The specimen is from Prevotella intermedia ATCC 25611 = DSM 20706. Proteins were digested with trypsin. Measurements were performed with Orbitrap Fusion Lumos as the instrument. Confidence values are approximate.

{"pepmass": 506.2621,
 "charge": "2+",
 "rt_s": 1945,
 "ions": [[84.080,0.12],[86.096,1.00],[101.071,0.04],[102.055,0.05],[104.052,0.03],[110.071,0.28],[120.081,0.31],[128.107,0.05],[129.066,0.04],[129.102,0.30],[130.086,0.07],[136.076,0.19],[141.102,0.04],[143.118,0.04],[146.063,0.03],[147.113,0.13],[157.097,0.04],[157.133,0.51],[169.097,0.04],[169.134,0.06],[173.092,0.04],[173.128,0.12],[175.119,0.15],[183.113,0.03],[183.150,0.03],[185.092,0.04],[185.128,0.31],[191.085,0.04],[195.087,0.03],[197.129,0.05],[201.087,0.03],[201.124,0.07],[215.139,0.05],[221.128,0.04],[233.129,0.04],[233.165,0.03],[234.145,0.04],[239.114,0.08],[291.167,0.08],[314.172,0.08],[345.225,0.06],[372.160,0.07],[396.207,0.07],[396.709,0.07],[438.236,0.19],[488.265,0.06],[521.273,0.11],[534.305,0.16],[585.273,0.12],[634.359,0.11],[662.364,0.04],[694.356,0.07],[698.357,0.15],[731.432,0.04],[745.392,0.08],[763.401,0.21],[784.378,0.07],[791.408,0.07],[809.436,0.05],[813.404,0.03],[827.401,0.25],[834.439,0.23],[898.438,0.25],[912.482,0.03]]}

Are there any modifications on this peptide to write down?
Modified: yes (oxidation on M5).

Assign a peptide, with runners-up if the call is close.
1. LAEIM[Oxidation]FGSK (prob. 99%)

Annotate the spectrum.
L/I immonium = 86.096; a2 = 157.133; b2 = 185.128; F immonium = 120.081; y1-H2O = 129.102; y7 = 827.401; y8 = 898.438; y8-CH4SO = 834.439; y7-CH4SO = 763.401; y4 = 438.236; y6 = 698.357; y1 = 147.113; y5 = 585.273; K-NH3 immonium = 84.080; y5-CH4SO = 521.273; y6-CH4SO = 634.359; y3 = 291.167; b3 = 314.172; y1-NH3 = 130.086; E immonium = 102.055; y2 = 234.145; int(AE-CO) = 173.092; M immonium = 104.052; int(AE) = 201.087

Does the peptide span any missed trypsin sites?
The peptide contains none.

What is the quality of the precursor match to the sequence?
The error is -1.0 ppm, given a calculated m/z of 506.2626.